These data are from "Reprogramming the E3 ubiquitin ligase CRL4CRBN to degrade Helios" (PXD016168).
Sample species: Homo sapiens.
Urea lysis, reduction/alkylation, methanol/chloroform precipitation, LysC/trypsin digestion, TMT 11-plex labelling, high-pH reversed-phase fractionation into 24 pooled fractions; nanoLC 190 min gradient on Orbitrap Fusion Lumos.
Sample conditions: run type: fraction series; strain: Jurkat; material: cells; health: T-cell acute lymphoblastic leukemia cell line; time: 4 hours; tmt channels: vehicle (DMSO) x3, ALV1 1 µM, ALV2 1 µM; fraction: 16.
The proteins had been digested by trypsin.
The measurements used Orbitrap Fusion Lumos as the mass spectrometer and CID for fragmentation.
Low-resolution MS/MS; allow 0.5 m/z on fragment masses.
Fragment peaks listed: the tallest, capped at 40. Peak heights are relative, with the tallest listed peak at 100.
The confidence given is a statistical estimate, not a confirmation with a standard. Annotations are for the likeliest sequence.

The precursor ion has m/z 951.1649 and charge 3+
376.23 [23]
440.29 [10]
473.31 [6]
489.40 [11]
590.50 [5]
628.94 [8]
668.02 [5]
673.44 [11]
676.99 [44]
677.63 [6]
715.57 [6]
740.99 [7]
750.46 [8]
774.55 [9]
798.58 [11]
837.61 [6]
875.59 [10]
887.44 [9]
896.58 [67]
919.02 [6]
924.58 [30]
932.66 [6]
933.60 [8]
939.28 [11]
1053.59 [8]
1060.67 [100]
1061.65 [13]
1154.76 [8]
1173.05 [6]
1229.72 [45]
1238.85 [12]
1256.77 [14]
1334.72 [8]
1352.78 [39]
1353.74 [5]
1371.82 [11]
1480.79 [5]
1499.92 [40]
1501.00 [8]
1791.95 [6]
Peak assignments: y1 +K(tmt) 376.23; y2 +L 489.40; y3 +T 590.50; y5 +C(cam)S 837.61; y6 +S 924.58; y7 +E 1053.59; y8 +T 1154.76; y10 +PT 1352.78; y10++ 676.99; y11 +Q 1480.79; y11++ 740.99; y12++ +D 798.58; y14 +PV 1791.95; y14++ 896.58; b3 +(tmt)-GSV 473.31; b5 +SL 673.44; b6 +T 774.55; b7 +T 875.59; b8 +G 932.66; b9 +Q 1060.67; b11 +PV 1256.77; b12 +D 1371.82; b13 +Q 1499.92; b13++ 750.46; b22++ 1238.85; y10-H2O 1334.72; y14-H2O++ 887.44; b21-H2O++ 1173.05; b22-H2O++ 1229.72; b9 isotope 1061.65; y10 isotope 1353.74; b13 isotope 1501.00
Top candidate: (tmt)-GSVSLTTGQPVDQPTTESC(cam)STLK(tmt) [firm, 99%]
PTMs: a TMT 6/10/11-plex tag on the N-terminus, carbamidomethylation on C19 and a TMT 6/10/11-plex tag on K23
Formula: C114[13C]8H205N29[15N]2O44S
Calculated monoisotopic mass: 2850.4686 Da
Precursor mass error: +1.5 ppm
Bonds covered: 16 of 22
Order not shown by the fragments: G1-V3, S4-L5, P10-V11, P14-T15, C19-S20